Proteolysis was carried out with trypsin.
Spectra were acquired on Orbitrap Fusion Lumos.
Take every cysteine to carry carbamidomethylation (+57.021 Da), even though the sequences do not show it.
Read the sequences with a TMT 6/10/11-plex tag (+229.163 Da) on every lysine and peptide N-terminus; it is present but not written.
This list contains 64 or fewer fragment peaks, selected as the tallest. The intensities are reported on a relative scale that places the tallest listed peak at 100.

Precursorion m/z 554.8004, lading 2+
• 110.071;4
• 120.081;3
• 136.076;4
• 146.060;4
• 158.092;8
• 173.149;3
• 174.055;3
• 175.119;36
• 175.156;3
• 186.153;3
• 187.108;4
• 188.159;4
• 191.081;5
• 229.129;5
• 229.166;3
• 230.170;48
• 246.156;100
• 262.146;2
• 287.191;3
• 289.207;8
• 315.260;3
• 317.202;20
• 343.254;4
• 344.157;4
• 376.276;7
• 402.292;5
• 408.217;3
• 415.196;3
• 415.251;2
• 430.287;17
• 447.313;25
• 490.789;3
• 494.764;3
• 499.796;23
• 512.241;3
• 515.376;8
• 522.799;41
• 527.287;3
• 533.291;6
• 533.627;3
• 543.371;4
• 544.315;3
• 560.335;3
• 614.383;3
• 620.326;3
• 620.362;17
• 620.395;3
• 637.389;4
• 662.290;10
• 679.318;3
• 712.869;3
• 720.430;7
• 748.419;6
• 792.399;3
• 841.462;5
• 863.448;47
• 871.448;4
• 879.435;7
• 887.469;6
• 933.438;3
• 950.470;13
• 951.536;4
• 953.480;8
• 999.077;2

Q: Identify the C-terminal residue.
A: R, arginine.

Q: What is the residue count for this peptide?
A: Residue count: 7.

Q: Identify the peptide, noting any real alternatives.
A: SLW[Trp->Kynurenin]QDAR (prob. 0.90)

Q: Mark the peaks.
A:
- 246.156: y2+
- 230.170: tag ion
- 863.448: b5+
- 175.119: y1+
- 317.202: b1+
- 430.287: b2+
- 620.362: b3+
- 662.290: y5-NH3+
- 289.207: a1+
- 158.092: y1-NH3+
- 748.419: b4+
- 402.292: a2+
- 229.129: y2-NH3+
- 344.157: y3-NH3+
- 792.399: y6+
- 679.318: y5+

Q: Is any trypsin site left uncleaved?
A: There are none.

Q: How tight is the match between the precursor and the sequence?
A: From the calculated m/z, 554.8011, an error of -1.2 ppm follows.

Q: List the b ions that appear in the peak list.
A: b1, b2, b3, b4 and b5.